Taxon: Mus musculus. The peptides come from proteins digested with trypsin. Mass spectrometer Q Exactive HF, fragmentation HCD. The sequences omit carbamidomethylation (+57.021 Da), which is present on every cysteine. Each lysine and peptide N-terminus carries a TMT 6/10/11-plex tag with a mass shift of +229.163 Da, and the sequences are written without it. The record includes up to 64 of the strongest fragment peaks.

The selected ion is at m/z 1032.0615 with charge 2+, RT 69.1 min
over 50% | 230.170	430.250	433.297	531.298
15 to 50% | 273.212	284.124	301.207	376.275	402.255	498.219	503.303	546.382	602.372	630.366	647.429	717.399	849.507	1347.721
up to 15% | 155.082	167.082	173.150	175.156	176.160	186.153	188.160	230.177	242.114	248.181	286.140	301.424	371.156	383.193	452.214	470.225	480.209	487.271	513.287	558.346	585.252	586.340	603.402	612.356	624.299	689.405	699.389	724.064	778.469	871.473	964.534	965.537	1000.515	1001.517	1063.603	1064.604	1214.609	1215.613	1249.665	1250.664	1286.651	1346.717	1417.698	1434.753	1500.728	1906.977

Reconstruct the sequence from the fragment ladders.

The precursor at m/z 1032.0615, charge 2+, has a neutral mass of 2062.108 Da.

The y-ion series, read from the C-terminus, with a start of 19.018 (water plus a proton):
y1 376.275: +357.257 = K(+229.16)
y2 433.297: +57.022 = G
y3 546.382: +113.085 = L/I
y4 647.429: +101.047 = T
y5 778.469: +131.040 = M
y6 849.507: +71.038 = A
y7 964.534: +115.027 = D
y8 1063.603: +99.069 = V
y 1249.665: +186.062 = a mass that would fit W, or A + D, or E + G
y 1346.717: +97.052 = P
From the end of the y ladder to the whole peptide (MH+): 716.40 = a gap, not read here

With a proton (1.007) as the starting point, the b ladder from the N-terminus reads:
b1 301.207: +300.200 = A with the terminal +229.16
b2 430.250: +129.043 = E
b3 531.298: +101.048 = T
b4 630.366: +99.068 = V
b5 717.399: +87.033 = S
b7 871.473: +154.074 = a mass that would fit G + P
b8 1000.515: +129.042 = E
b10 1214.609: +214.094 = a mass that would fit D + V

The complement of y 1249.665 lies 57.01 from b 871.473: G

Result: AETVSPGEVDAMTLGK, 2062.102 Da (calculated). The masses do not tell L from I, so that choice is not read from the ladders.

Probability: 0.99
Peak labels: int(PG) 155.082, intact tag 230.170, int(SPG) 242.114, a1 273.212, int(PGE) 284.124, int(GEV) 286.140, b1 301.207, int(SPGE) 371.156, y1 376.275, int(PGEV) 383.193, a2 402.255, b2 430.250, y2 433.297, int(PGEVD) 498.219, a3 503.303, b3-18 513.287, b3 531.298, y3 546.382, a4 602.372, b4-18 612.356, b4 630.366, y4 647.429, a5 689.405, b5-18 699.389, b5 717.399, y5 778.469, y6 849.507, b7 871.473, y7 964.534, b8 1000.515, b8 M+1 1001.517, y8 1063.603, y8 M+1 1064.604, b10 1214.609, b10 M+1 1215.613, y10 1249.665, y10 M+1 1250.664, y11 1346.717